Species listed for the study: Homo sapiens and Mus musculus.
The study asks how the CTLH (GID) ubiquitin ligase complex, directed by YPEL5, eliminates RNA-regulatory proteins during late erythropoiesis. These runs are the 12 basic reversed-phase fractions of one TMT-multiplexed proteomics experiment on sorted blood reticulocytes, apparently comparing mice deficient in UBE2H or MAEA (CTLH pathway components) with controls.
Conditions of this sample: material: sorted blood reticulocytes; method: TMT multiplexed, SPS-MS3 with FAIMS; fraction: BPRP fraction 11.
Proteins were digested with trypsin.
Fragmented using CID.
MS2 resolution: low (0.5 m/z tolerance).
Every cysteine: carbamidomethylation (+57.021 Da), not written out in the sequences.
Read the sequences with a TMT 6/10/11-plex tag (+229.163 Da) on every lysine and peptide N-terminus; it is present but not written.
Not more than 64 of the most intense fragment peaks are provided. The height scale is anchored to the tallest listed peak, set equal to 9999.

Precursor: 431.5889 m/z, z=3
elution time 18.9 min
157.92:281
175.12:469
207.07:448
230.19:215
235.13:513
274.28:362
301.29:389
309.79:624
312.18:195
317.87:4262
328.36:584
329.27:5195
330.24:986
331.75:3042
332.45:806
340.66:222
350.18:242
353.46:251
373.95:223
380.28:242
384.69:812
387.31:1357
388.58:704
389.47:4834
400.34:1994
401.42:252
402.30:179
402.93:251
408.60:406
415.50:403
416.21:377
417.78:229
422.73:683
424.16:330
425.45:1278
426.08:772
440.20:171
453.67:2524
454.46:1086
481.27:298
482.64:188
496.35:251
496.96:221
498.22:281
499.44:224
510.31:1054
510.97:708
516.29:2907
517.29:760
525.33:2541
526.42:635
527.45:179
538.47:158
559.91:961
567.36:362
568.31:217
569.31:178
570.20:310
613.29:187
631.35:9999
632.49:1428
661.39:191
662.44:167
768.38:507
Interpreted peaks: y1 = 175.12 | y2 = 274.28 | y3 = 387.31 | y4 = 516.29 | y5 = 631.35 | y6 = 768.38 | y6^2 = 384.69 | b1 = 329.27 | b3 = 525.33 | b4 = 662.44 | b4^2 = 331.75 | b5^2 = 389.47 | b6^2 = 453.67 | b7^2 = 510.31 | b8^2 = 559.91 | a1 = 301.29 | a2 = 400.34 | y4+i = 517.29 | b3+i = 526.42 | y5+i = 632.49
Candidates:
1. VVPHDEIVR [99%]
Modified residues: only the fixed ones | Elemental formula: C55[13C]4H98N15[15N]O16 | Theoretical neutral mass: 1291.7451 Da | Precursor error: -0.2 ppm | Explained intensity: 66% | Cleavages seen: 7 of 8 | Species: Mus musculus